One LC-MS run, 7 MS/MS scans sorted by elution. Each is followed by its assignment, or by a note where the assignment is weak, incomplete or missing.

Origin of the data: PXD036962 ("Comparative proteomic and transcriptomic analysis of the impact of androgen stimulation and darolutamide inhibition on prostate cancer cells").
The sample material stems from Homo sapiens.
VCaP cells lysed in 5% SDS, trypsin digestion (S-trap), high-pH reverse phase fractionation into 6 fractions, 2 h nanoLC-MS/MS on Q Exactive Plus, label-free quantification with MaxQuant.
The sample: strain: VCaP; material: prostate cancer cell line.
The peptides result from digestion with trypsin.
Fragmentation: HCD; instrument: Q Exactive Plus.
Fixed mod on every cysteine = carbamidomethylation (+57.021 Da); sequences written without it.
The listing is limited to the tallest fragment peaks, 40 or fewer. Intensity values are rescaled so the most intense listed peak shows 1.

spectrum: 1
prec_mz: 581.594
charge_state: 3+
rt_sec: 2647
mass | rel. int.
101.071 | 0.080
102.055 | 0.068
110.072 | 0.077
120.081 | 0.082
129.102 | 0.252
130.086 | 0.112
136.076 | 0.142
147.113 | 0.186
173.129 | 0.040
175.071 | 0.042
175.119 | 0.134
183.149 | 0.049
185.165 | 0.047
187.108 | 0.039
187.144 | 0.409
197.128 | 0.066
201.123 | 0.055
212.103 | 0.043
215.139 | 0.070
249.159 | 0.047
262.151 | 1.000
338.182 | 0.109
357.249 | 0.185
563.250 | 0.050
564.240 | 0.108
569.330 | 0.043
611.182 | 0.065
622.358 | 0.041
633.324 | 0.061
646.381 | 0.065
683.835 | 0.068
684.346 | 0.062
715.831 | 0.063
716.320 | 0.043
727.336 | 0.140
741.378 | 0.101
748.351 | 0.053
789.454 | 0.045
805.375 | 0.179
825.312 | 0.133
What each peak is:
ion	m/z
E immonium	102.055
y1-H2O	129.102
y1-NH3	130.086
y1	147.113
a2	187.144
b2-H2O	197.128
b2	215.139
y3	357.249
y5-CH4SO	569.330
y5	633.324
y13-H3PO4 2+	715.831
b7-H3PO4	727.336
y7-CH4SO	741.378
y6	748.351
y7	805.375
b7	825.312
ID: TLDRS(ph)GDLGDM(ox)EPLK (probable)

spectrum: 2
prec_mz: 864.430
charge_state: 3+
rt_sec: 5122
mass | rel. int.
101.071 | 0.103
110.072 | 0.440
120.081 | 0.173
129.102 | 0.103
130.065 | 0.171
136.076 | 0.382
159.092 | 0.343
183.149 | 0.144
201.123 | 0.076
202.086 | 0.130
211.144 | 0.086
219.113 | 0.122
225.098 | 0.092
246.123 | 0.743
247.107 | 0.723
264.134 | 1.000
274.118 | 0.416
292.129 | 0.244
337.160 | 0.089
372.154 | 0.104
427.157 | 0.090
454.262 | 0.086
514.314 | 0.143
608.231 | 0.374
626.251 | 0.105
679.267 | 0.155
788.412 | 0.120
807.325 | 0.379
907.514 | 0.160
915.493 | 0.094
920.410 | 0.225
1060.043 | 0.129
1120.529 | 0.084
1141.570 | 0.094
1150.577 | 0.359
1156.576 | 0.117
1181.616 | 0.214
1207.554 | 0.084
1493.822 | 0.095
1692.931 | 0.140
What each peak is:
ion	m/z
a1	101.071
H immonium	110.072
F immonium	120.081
Y immonium	136.076
W immonium	159.092
internal PL-CO	183.149
internal SL	201.123
internal PL	211.144
internal HS	225.098
a2	264.134
b2-H2O	274.118
b2	292.129
internal GAAH	337.160
b3-NH3	372.154
internal HSSD	427.157
internal PLFR	514.314
y5	608.231
y6	679.267
b6-NH3	788.412
y8	807.325
y9	920.410
y11	1120.529
y21-H2O 2+	1141.570
y21 2+	1150.577
b10-NH3	1181.616
y12	1207.554
ID: QYPLFRPPAQWSSLLGAAHSSDY (probable)

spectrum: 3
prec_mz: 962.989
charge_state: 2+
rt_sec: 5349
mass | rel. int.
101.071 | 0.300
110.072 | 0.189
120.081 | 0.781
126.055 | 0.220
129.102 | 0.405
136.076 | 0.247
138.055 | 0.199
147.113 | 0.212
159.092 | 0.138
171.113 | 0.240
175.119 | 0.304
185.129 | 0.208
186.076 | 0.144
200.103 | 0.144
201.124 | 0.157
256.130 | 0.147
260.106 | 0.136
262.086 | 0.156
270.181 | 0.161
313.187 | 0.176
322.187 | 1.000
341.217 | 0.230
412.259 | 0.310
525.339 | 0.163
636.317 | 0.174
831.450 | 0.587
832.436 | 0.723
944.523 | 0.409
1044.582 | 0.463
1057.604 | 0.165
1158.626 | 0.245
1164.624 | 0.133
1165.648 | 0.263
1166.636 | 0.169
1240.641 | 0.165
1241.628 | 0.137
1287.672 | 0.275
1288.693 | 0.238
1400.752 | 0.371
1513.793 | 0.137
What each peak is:
ion	m/z
F immonium	120.081
y1	175.119
b2	185.129
internal GAA	200.103
y2	322.187
y8	831.450
y9	944.523
y10	1057.604
ID: LAMQ(deam)EFM(ox)ILPVGAANFR (possible); else LAMQEFM(ox)ILPVGAANFR selected as M+1 (unlikely)

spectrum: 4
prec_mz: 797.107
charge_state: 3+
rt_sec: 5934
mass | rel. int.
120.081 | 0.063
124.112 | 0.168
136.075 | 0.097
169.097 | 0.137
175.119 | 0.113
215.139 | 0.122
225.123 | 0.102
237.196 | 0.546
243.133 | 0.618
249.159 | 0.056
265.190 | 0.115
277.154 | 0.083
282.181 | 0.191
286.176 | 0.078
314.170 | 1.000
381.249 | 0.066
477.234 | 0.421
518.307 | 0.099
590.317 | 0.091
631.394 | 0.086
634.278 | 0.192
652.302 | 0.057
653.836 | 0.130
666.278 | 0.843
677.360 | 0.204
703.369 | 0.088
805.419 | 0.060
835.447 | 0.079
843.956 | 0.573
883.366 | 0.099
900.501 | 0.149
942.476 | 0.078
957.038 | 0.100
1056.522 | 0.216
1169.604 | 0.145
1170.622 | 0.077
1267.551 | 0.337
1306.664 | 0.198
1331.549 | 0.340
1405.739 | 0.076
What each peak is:
ion	m/z
Y immonium	136.075
internal PA	169.097
y1	175.119
a2	215.139
b2-H2O	225.123
b2	243.133
internal YL-CO	249.159
internal YL	277.154
internal LPA	282.181
a3	286.176
b3	314.170
internal PAIV	381.249
b4	477.234
internal PAIVH	518.307
b5	590.317
internal PAIVHI	631.394
y10 2+	653.836
y5	677.360
y11 2+	703.369
y6	805.419
y14-NH3 2+	835.447
y14 2+	843.956
y15 2+	900.501
y7	942.476
y16 2+	957.038
y8	1056.522
y9	1169.604
y10	1306.664
y11	1405.739
ID: (fo)-TLAYLLPAIVHINHQPYLER (probable)

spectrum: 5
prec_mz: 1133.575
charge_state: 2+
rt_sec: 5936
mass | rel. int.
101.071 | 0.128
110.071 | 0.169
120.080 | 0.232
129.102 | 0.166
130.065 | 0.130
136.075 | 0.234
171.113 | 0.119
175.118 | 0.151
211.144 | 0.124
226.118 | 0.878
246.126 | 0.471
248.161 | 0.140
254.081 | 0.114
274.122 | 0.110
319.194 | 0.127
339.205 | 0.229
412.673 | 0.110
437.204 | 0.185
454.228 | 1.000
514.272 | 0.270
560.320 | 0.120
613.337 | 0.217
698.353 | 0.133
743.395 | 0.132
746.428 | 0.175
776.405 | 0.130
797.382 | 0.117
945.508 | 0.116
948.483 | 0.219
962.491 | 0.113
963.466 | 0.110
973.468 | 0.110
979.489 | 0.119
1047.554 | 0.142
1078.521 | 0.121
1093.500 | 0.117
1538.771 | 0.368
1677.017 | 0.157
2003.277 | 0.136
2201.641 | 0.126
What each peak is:
ion	m/z
Q immonium	101.071
F immonium	120.080
y1-H2O	129.102
a2	246.126
y2	248.161
b2	274.122
y3	319.194
internal PQLD	454.228
internal PQLDPF	698.353
y6	746.428
y8	945.508
y13	1538.771
ID: CIPQLDPFTTFQAWQLATK selected as M+1 (probable)

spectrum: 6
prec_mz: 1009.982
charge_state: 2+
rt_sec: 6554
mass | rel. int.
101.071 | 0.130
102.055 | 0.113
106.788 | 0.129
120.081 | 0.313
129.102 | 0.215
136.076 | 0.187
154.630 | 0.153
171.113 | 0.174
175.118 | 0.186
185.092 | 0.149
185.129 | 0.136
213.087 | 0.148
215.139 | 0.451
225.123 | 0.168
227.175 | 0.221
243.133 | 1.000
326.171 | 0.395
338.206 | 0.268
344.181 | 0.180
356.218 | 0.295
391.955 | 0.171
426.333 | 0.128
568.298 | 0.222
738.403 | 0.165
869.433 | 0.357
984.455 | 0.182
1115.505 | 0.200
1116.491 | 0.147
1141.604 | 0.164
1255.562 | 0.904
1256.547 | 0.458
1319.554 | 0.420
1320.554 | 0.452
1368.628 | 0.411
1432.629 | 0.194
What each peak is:
ion	m/z
a1	102.055
F immonium	120.081
internal LG	171.113
y1	175.118
a2	215.139
b2-H2O	225.123
internal LL	227.175
b2	243.133
internal LET-H2O	326.171
b3-H2O	338.206
internal LET	344.181
b3	356.218
b5-H2O	568.298
y6	738.403
y7	869.433
y8	984.455
y9	1115.505
y11-CH4SO	1255.562
y11	1319.554
y11 M+1	1320.554
y12	1432.629
ID: ELLETLGM(ox)MDMLFATMR selected as M+1 (probable)

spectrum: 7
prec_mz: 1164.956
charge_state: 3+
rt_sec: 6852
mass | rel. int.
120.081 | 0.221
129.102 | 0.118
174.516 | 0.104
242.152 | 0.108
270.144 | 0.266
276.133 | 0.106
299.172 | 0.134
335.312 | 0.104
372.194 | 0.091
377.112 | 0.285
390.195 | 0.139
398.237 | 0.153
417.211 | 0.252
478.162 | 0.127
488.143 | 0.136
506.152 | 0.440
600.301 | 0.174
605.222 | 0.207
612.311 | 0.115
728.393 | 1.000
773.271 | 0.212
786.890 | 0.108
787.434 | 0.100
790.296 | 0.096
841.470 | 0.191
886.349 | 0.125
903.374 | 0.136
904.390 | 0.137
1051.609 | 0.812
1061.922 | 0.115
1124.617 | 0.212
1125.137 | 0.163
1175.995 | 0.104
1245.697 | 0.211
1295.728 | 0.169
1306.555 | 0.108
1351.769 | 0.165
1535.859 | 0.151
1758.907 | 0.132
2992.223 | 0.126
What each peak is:
ion	m/z
y1-H2O	129.102
internal NAL	299.172
y3-H2O	372.194
b3	377.112
y3	390.195
internal VNAL	398.237
b4-H2O	488.143
b4	506.152
b5	605.222
y7	728.393
b7-NH3	773.271
b7	790.296
y8	841.470
b8-NH3	886.349
b8	903.374
y10	1051.609
y20 2+	1124.617
y22 2+	1245.697
y24 2+	1351.769
y14	1535.859
ID: CTDEVNALVLQ(deam)TQQEIIENLKPLLPAGIQDK selected as M+1 (possible); else CTDEVNALVLQTQQEIIENLKPLLPAGIQDK selected as M+2 (unlikely); else CTDEVNALVLQTQQ(deam)EIIENLKPLLPAGIQDK selected as M+1 (unlikely); else CTDEVNALVLQTQ(deam)QEIIENLKPLLPAGIQDK selected as M+1 (unlikely)